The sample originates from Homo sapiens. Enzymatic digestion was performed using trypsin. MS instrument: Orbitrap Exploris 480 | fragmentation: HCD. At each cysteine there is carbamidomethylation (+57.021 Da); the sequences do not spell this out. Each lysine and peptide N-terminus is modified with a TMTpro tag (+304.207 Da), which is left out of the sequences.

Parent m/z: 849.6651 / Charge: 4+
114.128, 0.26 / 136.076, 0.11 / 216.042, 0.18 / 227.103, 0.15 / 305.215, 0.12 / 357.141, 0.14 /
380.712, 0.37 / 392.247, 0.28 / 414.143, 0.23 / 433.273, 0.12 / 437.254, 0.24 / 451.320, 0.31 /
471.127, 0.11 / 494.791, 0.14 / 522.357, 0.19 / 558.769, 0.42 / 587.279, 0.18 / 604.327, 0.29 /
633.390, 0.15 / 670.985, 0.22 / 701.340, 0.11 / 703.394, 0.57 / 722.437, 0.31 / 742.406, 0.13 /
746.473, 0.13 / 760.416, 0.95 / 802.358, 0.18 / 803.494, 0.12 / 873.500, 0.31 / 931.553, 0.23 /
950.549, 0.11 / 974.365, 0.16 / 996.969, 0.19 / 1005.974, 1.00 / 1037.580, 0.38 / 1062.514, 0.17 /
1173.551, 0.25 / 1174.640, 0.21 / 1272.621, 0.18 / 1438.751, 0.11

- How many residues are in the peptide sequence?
  25 amino acid residues.

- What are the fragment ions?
  1005.97 y15 2+ | 760.42 b5 | 703.39 b4 | 1037.58 y7 | 873.50 b6 | 451.32 y1 | 722.44 y4 | 604.33 b3 | 392.25 b1 | 1173.55 b8 | 414.14 int GLY[Phospho] | 670.99 y15 3+ | 1174.64 y8 | 996.97 y15-H2O 2+ | 522.36 y2 | 1272.62 b9 | 216.04 imm. Y(ph) | 1062.51 y16 2+ | 227.10 int PE | 633.39 y3-H2O | 742.41 b5-H2O | 305.22 cleaved tag | 950.55 y6 | 1438.75 y10 | 136.08 imm. Y

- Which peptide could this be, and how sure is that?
  SPDVGLY[Phospho]GVIPECGETYHSDLAEAK
Certainty: confident

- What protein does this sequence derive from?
  Ras GTPase-activating-like protein IQGAP1 (IQGAP1, P46940), residues 648 to 672.

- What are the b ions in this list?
  b1, b3, b4, b5, b6, b8 and b9.

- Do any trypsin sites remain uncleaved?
  Missed sites: 0.

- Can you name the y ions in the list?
  y1, y2, y4, y6, y7, y8, y10, y15 and y16.